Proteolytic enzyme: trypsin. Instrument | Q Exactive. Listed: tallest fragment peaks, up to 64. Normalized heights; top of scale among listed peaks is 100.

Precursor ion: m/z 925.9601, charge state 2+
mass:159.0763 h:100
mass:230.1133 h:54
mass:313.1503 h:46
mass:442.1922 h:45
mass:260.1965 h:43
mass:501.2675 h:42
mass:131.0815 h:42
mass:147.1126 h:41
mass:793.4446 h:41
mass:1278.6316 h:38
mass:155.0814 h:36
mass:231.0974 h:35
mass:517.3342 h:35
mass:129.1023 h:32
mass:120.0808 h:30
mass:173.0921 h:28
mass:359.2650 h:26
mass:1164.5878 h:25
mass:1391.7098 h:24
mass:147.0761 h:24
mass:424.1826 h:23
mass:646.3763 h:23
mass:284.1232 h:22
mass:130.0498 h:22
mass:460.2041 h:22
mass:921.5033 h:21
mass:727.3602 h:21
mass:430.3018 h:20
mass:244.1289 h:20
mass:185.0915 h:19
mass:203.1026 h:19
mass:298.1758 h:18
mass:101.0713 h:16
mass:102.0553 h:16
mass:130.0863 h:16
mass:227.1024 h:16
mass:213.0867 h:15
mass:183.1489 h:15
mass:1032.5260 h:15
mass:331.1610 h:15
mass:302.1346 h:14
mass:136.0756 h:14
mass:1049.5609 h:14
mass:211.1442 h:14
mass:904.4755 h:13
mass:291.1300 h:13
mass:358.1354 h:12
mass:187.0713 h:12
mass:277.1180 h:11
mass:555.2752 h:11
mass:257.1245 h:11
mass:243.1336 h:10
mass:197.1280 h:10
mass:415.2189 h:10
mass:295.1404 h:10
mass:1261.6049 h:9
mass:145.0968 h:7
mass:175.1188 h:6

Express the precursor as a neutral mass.
1849.906 Da; that is (m/z − 1.00728) times 2.

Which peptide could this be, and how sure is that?
SAATELNDQQFESAVLK
ID confidence: 0.99

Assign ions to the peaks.
101.0713  imm(Q)
102.0553  imm(E)
120.0808  imm(F)
129.1023  y1-H2O
130.0863  y1-NH3
131.0815  a2
145.0968  internal AT-CO
147.1126  y1
155.0814  internal AT-H2O
159.0763  b2
173.0921  internal AT
203.1026  internal TE-CO
213.0867  internal TE-H2O
230.1133  b3
231.0974  internal TE
243.1336  internal EL
244.1289  internal AAT
257.1245  internal QQ
260.1965  y2
277.1180  internal FE
284.1232  internal ATE-H2O
302.1346  internal ATE
313.1503  b4-H2O
331.1610  b4
358.1354  internal NDQ
359.2650  y3
415.2189  internal ATEL
430.3018  y4
442.1922  b5-H2O
460.2041  b5
517.3342  y5
555.2752  b6-H2O
646.3763  y6
793.4446  y7
904.4755  y8-NH3
921.5033  y8
1032.5260  y9-NH3
1049.5609  y9
1164.5878  y10
1261.6049  y11-NH3
1278.6316  y11
1391.7098  y12

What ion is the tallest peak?
The identity of the m/z 159.0763 peak is b2: the first 2 residues (SA), charge 1+.